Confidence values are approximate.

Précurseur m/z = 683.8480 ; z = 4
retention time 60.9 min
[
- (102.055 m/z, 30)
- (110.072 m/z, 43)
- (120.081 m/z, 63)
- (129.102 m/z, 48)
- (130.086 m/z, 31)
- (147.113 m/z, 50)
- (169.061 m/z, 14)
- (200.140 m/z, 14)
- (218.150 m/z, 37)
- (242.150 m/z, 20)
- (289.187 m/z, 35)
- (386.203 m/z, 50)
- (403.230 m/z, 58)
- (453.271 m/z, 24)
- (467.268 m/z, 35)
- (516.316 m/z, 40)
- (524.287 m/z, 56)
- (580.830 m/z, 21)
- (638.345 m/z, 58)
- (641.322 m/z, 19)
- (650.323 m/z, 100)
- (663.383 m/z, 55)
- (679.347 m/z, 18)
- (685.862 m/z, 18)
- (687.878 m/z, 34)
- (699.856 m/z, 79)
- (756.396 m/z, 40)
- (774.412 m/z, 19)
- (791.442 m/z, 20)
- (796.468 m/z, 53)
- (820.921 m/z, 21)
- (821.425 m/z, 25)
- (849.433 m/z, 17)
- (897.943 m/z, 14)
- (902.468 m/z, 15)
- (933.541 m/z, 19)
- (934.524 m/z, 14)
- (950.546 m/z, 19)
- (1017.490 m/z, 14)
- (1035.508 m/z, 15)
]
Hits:
1. IQVRLGEHNINVLEGNEQFVNSAK, carrying an aluminium ion in place of three protons (+23.958 Da) at an undetermined site: 0.40
Labelled peaks: 102.055 imm(E); 110.072 imm(H); 120.081 imm(F); 129.102 y1-H2O; 130.086 y1-NH3; 147.113 y1; 200.140 y2-H2O; 218.150 y2; 242.150 b2; 467.268 b8(2+); 524.287 b9(2+); 580.830 b10(2+); 679.347 p-H2O(4+); 796.468 b7

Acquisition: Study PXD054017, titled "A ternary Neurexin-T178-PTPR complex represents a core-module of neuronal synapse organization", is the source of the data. Species in the dataset: Mus musculus and Rattus norvegicus. Conditions of this sample: genotype: T178B knockdown (shRNA); treatment: affinity purification with anti-PTPRS; method: Q Exactive HF-X, HCD top25. Digestion enzyme: trypsin.